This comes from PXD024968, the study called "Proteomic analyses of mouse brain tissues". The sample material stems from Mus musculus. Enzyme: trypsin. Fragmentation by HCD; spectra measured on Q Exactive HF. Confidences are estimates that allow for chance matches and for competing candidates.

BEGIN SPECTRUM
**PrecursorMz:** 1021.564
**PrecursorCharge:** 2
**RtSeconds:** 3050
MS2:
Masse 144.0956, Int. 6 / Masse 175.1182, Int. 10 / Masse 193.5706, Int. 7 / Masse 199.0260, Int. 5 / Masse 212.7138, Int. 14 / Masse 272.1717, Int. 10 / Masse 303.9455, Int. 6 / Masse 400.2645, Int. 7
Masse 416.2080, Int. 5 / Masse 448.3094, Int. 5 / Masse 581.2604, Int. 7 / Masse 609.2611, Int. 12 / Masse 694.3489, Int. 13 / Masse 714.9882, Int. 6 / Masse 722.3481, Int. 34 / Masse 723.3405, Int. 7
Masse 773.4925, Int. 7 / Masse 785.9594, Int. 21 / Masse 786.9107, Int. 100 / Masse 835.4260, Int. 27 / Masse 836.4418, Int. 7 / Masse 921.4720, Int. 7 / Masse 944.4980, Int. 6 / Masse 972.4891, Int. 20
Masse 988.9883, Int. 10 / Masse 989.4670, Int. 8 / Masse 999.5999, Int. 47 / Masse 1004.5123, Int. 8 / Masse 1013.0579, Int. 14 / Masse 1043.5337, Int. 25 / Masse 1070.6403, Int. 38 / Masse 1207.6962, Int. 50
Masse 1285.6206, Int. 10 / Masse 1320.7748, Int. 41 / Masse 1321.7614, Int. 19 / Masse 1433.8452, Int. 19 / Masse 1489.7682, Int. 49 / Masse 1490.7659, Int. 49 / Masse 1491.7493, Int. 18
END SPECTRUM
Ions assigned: y1 +R at 175.12; y2 +P at 272.17; y3 +K at 400.26; y6 +FII at 773.49; y8 +PE at 999.60; y9 +A at 1070.64; y10 +H at 1207.70; y11 +L at 1320.77; y12 +L at 1433.85; y13++ +H at 785.96; b5 at 609.26; b6 +L at 722.35; b7 +L at 835.43; b8 +H at 972.49; b9 +A at 1043.53; a6 at 694.35; a8 at 944.50; prec-NH3++ at 1013.06
Best hit: LNEDHLLHAPEFIIKPR, secure
Monoisotopic mass: 2041.1109 Da
Matched intensity: 53%
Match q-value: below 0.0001
Source protein: Myomesin-1 (Myom1, Q62234)
Taxon: Mus musculus
Measured neutral mass: 2041.113 Da
Order not shown by the fragments: L1-D4, P10-E11, F12-I14